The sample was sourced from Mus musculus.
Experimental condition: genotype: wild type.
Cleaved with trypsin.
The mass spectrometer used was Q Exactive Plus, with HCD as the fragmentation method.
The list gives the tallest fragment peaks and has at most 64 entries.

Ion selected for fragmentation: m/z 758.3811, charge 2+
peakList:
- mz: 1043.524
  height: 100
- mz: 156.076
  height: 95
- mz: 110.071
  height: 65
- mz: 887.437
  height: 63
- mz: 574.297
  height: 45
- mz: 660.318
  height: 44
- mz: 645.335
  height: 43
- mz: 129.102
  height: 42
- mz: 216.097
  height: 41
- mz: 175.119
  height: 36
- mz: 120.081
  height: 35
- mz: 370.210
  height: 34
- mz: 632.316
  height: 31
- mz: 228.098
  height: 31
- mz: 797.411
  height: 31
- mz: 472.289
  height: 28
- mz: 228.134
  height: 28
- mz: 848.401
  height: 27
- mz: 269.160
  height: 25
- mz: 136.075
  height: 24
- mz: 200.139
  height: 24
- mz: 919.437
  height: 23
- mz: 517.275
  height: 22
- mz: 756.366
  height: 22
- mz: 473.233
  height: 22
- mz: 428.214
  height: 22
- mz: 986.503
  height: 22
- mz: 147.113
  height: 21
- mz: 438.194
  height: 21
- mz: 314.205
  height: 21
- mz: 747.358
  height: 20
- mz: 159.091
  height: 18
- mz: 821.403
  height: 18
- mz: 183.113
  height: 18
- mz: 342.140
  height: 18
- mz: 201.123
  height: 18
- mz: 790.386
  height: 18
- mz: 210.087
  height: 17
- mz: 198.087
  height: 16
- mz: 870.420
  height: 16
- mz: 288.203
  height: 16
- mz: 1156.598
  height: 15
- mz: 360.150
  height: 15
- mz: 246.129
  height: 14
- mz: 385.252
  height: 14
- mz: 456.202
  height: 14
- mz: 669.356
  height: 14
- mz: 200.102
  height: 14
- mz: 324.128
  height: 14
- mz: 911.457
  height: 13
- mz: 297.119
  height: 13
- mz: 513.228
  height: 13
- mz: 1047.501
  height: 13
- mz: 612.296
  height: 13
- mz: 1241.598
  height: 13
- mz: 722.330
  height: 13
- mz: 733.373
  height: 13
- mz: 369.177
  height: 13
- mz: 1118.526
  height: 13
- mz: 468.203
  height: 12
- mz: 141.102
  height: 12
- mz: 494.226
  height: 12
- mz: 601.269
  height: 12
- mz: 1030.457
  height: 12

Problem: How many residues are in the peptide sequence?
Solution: Length: 15 residues.

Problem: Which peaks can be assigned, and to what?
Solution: 110.071 is H immonium | 120.081 is F immonium | 156.076 is y1 | 198.087 is int(TN-H2O) | 200.102 is int(QA) | 200.139 is int(NL-CO) | 216.097 is int(TN) | 228.098 is b3-H2O | 228.134 is int(NL) | 269.160 is y2 | 342.140 is b4-H2O | 360.150 is b4 | 370.210 is y3 | 456.202 is b5-NH3 | 473.233 is b5 | 513.228 is b6-NH3 | 517.275 is y4 | 574.297 is y5 | 612.296 is b7-NH3 | 645.335 is y6 | 756.366 is y7-NH3 | 887.437 is y8 | 986.503 is y9 | 1043.524 is y10 | 1156.598 is y11

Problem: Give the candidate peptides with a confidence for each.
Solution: GSTNLGVNQAGFTLH 0.99

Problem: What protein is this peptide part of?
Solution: Alpha-adducin (Add1, Q9QYC0), residues 210 to 224.

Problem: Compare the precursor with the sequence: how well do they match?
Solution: Computed m/z 758.3812, giving -0.1 ppm error.

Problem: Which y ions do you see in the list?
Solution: y1, y2, y3, y4, y5, y6, y8, y9, y10 and y11.